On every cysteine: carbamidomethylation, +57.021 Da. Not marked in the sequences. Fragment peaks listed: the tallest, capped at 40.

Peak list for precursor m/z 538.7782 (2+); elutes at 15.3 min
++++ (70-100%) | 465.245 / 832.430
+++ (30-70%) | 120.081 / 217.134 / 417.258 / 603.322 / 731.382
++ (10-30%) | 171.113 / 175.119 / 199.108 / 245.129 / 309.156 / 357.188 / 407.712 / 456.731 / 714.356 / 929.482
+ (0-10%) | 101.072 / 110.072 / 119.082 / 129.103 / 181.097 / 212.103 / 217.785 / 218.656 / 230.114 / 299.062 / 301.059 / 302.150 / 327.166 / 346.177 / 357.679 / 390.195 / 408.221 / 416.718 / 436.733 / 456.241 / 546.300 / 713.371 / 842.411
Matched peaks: {"175.119": "y1", "417.258": "y2", "546.300": "y3", "603.322": "y4", "731.382": "y5", "832.430": "y6", "416.718": "y6^2+", "929.482": "y7", "465.245": "y7^2+", "245.129": "b2", "346.177": "b3", "713.371": "y5-H2O", "714.356": "y5-NH3", "357.188": "y5-H2O^2+", "357.679": "y5-NH3^2+", "407.712": "y6-H2O^2+", "456.241": "y7-H2O^2+", "456.731": "y7-NH3^2+", "217.134": "a2", "171.113": "int(PT-CO)", "181.097": "int(PT-H2O)", "199.108": "int(PT)", "212.103": "int(TQ-H2O)", "230.114": "int(TQ)", "309.156": "int(PTQ-H2O)", "327.166": "int(PTQ)", "101.072": "Q immonium", "120.081": "F immonium"}
Call: FPTQGEK[GG]R
Conf.: 0.99
Close rivals: none
PTMs: a diglycine remnant of ubiquitin on K7
Formula: C46H73N15O15
Monoisotopic mass: 1075.5411 Da
Matched intensity: 89%
Backbone bonds with an ion: 7 of 7
Observed mass: 1075.542 Da

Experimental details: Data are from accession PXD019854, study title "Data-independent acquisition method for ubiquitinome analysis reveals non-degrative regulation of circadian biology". The sample was taken from Homo sapiens. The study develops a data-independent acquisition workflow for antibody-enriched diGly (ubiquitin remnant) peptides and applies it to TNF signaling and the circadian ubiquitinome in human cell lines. Sample conditions: strain: U2OS; material: cells; treatment: MG132 (proteasome inhibitor); dose: 10 µM; time: 4 h; medium: DMEM with 10% fetal bovine serum; extract: diGly (K-ε-GG) antibody enrichment; fraction: pool P1. Cleaved with trypsin. Fragmentation by HCD; spectra measured on Q Exactive.